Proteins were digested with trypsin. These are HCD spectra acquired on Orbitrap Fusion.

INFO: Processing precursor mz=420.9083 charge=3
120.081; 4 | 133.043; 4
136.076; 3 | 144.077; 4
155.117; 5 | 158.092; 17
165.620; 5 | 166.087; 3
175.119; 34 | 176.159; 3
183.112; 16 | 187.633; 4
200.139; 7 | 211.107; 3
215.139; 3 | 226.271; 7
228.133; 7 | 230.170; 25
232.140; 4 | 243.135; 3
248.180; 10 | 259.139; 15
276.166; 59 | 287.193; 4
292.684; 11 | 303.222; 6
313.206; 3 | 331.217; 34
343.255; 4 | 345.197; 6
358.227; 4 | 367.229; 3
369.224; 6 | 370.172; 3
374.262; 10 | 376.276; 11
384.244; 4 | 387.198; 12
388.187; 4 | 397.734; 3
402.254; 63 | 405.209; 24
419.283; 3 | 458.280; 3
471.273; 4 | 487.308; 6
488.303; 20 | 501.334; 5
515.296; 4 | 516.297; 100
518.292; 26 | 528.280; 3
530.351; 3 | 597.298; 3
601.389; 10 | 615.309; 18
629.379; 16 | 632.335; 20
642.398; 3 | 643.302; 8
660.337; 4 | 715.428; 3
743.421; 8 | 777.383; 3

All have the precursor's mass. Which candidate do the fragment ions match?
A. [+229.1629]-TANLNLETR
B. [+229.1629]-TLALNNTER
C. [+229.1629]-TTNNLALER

A

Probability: 0.99
Identified fragments: b3 at 516.297 | b2 at 402.254 | y2 at 276.166 | y1 at 175.119 | b1 at 331.217 | y4 at 518.292 | cleaved tag at 230.170 | y3 at 405.209 | y5 at 632.335 | a3 at 488.303 | y5-NH3 at 615.309 | y1-NH3 at 158.092 | b4 at 629.379 | y2-NH3 at 259.139 | y3-H2O at 387.198 | a2 at 374.262 | a4 at 601.389 | b5 at 743.421 | int. NL at 228.133 | int. NL-CO at 200.139 | a1 at 303.222 | b2-H2O at 384.244 | y3-NH3 at 388.187 | int. LE-CO at 215.139 | int. LE at 243.135 | a5 at 715.428